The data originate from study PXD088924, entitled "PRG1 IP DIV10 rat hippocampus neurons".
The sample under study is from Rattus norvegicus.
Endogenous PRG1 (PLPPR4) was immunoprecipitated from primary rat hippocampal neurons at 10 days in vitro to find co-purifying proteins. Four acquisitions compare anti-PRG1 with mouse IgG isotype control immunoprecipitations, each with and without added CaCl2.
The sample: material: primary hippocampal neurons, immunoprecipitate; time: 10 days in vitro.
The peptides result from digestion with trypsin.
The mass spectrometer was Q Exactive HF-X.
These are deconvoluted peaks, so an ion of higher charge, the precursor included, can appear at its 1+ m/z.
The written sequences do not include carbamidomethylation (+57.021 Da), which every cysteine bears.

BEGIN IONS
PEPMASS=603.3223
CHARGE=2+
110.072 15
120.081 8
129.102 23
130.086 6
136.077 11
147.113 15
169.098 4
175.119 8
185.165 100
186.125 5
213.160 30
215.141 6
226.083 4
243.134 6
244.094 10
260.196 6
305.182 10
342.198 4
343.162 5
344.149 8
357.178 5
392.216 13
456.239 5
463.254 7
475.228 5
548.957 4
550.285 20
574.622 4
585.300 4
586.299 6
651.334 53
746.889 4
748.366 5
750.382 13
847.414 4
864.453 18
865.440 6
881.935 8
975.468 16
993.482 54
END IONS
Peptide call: VIENVTSASSAK, probability 99%
Formula: C50H88N14O20
Monoisotopic mass: 1204.6299 Da
Share of listed intensity explained: 77%
Bonds covered: 9 of 11
Precursor neutral mass: 1204.630 Da
Fragment assignments:
y1-H2O	129.102
y1-NH3	130.086
y1	147.113
a2	185.165
b2	213.160
internal IE-CO	215.141
internal EN-H2O	226.083
internal IE	243.134
internal EN	244.094
y3	305.182
b3	342.198
internal ENV	343.162
internal IEN	357.178
y4	392.216
b4	456.239
y5	463.254
y6	550.285
y7	651.334
y9-NH3	847.414
y9	864.453
y10-H2O	975.468
y10	993.482